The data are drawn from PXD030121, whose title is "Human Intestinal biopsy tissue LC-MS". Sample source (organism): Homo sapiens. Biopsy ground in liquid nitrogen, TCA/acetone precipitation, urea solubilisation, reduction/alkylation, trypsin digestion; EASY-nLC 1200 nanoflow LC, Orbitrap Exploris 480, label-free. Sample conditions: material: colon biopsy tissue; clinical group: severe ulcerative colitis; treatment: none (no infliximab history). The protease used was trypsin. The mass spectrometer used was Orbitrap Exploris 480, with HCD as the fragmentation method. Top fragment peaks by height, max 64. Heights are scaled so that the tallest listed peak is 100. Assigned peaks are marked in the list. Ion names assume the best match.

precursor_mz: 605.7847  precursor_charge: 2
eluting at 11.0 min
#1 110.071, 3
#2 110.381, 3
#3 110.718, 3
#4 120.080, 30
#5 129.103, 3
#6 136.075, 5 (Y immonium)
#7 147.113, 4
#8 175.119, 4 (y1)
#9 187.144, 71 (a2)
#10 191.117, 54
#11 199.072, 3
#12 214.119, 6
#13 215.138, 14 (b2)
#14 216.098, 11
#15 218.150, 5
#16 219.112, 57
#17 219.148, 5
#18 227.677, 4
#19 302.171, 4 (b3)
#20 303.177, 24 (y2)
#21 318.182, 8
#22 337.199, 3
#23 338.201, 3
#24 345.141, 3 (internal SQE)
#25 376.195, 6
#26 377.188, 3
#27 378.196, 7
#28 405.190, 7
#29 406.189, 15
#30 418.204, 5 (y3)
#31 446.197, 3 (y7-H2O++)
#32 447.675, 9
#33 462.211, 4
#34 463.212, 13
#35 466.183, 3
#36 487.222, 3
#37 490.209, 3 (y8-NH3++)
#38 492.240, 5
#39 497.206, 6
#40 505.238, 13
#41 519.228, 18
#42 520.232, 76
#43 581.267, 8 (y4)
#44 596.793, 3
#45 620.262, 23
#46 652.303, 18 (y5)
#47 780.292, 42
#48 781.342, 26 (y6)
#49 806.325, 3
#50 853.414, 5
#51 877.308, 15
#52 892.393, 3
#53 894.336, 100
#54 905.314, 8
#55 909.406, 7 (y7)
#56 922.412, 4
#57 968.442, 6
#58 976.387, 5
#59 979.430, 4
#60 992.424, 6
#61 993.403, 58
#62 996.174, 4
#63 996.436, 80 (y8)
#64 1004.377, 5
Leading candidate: TISQEAYDQR, 0.99
Theoretical neutral mass: 1209.5626 Da
Bonds covered: 8 of 9
Protein match: Tubulin-folding cofactor B (TBCB, Q99426)
Residues: 108-117
Organism: Homo sapiens
Neutral mass: 1209.555 Da
Cleavage: one end was not made by the enzyme